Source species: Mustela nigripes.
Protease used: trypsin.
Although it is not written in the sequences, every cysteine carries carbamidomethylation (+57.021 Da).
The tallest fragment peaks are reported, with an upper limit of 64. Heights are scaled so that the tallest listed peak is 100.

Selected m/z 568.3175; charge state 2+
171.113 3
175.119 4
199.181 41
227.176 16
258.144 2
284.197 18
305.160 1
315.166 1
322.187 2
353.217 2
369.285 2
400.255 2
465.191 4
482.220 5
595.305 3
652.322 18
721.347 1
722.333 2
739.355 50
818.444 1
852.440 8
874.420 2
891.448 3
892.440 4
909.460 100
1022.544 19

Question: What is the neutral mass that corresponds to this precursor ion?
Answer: (m/z − 1.00728) × 2 = 1134.620 Da.

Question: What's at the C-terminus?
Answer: The residue is arginine (R).

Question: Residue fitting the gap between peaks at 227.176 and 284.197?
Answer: A residue mass of 57.021, that of glycine (G), matches the observed gap of 57.021.

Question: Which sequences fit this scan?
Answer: ILGLSGLCFR, very high, 99%

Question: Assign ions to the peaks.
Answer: 171.113 [internal-LG], 175.119 [y1], 199.181 [a2], 227.176 [b2], 258.144 [internal-GLS], 284.197 [b3], 305.160 [y2-NH3], 315.166 [internal-GLSG], 322.187 [y2], 465.191 [y3-NH3], 482.220 [y3], 595.305 [y4], 652.322 [y5], 721.347 [y6-H2O], 722.333 [y6-NH3], 739.355 [y6], 852.440 [y7], 891.448 [y8-H2O], 892.440 [y8-NH3], 909.460 [y8], 1022.544 [y9]

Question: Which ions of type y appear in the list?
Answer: y1, y2, y3, y4, y5, y6, y7, y8 and y9.